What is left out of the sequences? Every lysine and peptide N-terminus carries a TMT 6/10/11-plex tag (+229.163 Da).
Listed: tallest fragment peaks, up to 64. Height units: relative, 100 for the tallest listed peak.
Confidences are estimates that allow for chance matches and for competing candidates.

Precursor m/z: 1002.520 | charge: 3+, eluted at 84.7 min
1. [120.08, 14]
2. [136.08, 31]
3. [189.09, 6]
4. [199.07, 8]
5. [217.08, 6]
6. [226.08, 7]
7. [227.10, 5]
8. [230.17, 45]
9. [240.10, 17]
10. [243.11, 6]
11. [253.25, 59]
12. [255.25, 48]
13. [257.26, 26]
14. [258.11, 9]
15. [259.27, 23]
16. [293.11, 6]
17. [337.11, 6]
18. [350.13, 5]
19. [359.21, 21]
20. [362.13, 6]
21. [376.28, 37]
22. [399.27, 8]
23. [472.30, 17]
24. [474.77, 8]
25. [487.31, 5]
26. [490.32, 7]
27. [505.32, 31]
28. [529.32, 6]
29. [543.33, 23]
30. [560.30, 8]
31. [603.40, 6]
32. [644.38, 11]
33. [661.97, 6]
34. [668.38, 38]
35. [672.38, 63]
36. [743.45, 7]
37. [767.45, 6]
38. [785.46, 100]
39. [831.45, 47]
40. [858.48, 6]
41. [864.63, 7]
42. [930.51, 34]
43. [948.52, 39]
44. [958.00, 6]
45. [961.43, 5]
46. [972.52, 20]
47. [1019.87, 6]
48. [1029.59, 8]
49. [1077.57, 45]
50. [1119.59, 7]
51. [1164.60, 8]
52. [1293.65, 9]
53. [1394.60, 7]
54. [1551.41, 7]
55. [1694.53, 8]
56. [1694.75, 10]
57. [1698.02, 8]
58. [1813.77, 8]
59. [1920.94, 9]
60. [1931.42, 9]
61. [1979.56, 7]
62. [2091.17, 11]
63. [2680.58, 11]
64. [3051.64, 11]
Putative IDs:
* EIAELYESEQNIEQAVVYYEK (99%)
Mods: only the fixed ones | Calculated mass: 3004.5323 Da | Intensity explained: 62% | Protein's organism: Pisum sativum | Residues the ladder does not order: Q10-A15
Annotated peaks:
b5+	785.46
b4+	672.38
y4+	831.45
b7+	1077.57
intact tag	230.17
b6+	948.52
y3+	668.38
y1+	376.28
y5+	930.51
immonium Y	136.08
y2+	505.32
b3+	543.33
b1+	359.21
b2+	472.30
EQ-H2O internal	240.10
a4+	644.38
b9+	1293.65
EQ internal	258.11
ES-H2O internal	199.07
b8+	1164.60
y6+	1029.59
ES internal	217.08
b5-H2O+	767.45
QN internal	243.11
YE internal	293.11
ES-CO internal	189.09
y2-H2O+	487.31

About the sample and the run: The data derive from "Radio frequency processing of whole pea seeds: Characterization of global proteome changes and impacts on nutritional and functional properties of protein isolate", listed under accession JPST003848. Source species: Lathyrus oleraceus subsp. oleraceus. Recorded for this sample: material: seed protein isolate. Enzymatic digestion was performed using trypsin. Instrument for these spectra: Q Exactive.